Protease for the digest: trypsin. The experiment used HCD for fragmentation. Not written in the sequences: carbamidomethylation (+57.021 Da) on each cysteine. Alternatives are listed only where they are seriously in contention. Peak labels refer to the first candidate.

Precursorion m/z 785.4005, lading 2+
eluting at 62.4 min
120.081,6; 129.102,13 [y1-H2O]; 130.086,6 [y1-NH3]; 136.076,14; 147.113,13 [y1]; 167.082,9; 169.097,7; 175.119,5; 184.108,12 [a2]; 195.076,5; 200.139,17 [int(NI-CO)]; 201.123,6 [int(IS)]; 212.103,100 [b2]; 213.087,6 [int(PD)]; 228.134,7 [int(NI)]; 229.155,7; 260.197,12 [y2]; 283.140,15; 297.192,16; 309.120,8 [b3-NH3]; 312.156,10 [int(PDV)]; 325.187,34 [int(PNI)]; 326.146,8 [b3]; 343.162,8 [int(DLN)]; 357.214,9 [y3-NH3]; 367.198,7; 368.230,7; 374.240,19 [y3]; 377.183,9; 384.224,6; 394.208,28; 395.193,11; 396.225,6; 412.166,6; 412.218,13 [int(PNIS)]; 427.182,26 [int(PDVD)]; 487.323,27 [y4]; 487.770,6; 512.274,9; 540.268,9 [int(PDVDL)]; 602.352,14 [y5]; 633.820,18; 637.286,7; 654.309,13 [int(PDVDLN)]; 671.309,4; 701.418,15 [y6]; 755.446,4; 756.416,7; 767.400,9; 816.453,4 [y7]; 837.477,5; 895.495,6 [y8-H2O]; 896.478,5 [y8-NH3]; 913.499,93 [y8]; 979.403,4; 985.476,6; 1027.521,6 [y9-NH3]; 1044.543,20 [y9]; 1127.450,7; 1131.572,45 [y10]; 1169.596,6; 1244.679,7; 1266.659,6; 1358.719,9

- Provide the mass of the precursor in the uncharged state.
  Multiplying (m/z − 1.00728) by 2 gives a neutral mass of 1568.786 Da.

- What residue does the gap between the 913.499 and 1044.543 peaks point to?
  With a residue mass of 131.040, methionine (M) matches the gap of 131.044.

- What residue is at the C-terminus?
  K, lysine.

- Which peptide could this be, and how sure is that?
  [+43.0058]-APNISMPDVDLNLK - near certain, 99%

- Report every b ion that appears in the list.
  b2 and b3.

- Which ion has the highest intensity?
  m/z 212.103 is due to b2, that is, the first 2 residues (AP), charge 1+.

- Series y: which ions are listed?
  y1, y2, y3, y4, y5, y6, y7, y8, y9 and y10.

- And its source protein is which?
  Neuroblast differentiation-associated protein AHNAK (AHNAK, Q09666), residues 2450 to 2463.